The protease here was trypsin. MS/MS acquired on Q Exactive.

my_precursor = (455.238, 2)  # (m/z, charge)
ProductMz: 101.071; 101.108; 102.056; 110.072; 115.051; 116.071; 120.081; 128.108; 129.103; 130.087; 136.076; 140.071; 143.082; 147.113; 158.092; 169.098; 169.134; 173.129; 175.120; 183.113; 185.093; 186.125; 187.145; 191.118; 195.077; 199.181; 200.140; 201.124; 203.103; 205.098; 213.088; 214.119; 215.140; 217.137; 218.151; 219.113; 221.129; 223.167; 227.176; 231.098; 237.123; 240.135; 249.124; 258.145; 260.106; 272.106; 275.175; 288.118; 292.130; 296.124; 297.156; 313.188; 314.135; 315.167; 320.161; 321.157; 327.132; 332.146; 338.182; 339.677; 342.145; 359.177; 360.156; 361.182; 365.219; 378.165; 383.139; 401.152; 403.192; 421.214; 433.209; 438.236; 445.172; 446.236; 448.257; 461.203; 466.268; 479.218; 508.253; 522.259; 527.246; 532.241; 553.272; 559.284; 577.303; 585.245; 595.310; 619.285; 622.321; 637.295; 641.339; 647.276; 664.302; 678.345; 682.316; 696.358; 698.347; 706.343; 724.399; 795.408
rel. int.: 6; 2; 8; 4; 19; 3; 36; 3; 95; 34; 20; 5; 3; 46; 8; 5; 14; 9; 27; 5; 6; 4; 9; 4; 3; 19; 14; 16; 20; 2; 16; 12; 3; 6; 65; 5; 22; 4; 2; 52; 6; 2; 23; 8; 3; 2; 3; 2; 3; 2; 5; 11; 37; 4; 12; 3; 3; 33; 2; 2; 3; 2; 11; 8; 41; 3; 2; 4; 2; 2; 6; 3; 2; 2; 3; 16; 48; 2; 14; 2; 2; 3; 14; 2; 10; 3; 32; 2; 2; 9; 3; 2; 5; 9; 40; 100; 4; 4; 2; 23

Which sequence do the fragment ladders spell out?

The precursor at m/z 455.238 with charge 2+ has a neutral mass of 908.461 Da.

Start at 19.018 (water plus a proton) and follow the y series from the C-terminus:
y1 147.113: +128.095 = K
y2 218.151: +71.038 = A
y3 365.219: +147.068 = F
y4 466.268: +101.049 = T
y5 595.310: +129.042 = E
y6 696.358: +101.048 = T
Subtract the last y ion from the whole peptide (MH+): 213.11 = maybe G + R, or N + V; order not shown

b series from the N-terminal end, starting value H+ (1.007):
b 115.051: +114.044 = perhaps N, or G + G
b 214.119: +99.068 = V
b 315.167: +101.048 = T

These steps get as far as [114.044]VTETFAK, leaving the gaps open.

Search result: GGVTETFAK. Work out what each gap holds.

114.044 = GG (calculated 114.043)
Whole peptide: calculated 908.460 Da, measured 908.461.

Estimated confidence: very strong, 99%
Matched peaks:
101.108,K immonium
102.056,E immonium
115.051,b2
120.081,F immonium
129.103,y1-H2O
130.087,y1-NH3
147.113,y1
186.125,a3
200.140,y2-H2O
201.124,y2-NH3
214.119,b3
218.151,y2
240.135,int(GVT-H2O)
258.145,int(GVT)
297.156,b4-H2O
314.135,int(TET-H2O)
315.167,b4
320.161,int(TFA)
332.146,int(TET)
339.677,y6-H2O++
360.156,int(ETF-H2O)
365.219,y3
378.165,int(ETF)
446.236,precursor-H2O++
448.257,y4-H2O
466.268,y4
479.218,int(TETF)
527.246,b6-H2O
577.303,y5-H2O
595.310,y5
678.345,y6-H2O
696.358,y6